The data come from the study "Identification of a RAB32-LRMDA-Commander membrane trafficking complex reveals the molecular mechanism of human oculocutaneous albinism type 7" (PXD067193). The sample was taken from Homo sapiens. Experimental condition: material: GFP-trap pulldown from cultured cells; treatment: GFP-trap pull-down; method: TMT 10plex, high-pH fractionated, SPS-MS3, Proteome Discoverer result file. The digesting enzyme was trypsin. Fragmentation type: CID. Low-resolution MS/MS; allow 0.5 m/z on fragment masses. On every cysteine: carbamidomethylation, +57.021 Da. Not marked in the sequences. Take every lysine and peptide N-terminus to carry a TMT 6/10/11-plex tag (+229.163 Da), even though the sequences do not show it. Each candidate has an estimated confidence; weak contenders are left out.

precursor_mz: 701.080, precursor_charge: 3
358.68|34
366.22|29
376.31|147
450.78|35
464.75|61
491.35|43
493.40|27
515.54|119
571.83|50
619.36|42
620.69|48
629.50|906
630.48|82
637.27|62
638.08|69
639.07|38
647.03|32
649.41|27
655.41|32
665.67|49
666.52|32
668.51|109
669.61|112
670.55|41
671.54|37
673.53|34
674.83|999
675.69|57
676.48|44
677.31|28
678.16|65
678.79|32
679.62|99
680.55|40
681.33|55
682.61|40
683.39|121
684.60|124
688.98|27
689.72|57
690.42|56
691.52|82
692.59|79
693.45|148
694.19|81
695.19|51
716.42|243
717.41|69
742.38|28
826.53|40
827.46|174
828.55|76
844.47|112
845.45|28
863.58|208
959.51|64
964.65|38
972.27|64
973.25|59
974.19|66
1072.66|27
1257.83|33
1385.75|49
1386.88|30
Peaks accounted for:
376.31,y1
491.35,y2
619.36,y3
716.42,y4
844.47,y5
959.51,y6
1072.66,y7
515.54,b5^2+
571.83,b6^2+
1257.83,b7
629.50,b7^2+
1385.75,b8
693.45,b8^2+
863.58,b11^2+
826.53,y5-H2O
827.46,y5-NH3
683.39,b2-H2O
673.53,a2
684.60,b8-H2O^2+ or b2-NH3
717.41,y4 isotope
828.55,y5-NH3 isotope
845.45,y5 isotope
1386.88,b8 isotope
Possible identities:
1) KNNLTLDQPQDK (prob. 0.99)
Mods: only the fixed ones; Formula: C83[13C]12H160N21[15N]3O28; Backbone bonds with an ion: 7 of 11; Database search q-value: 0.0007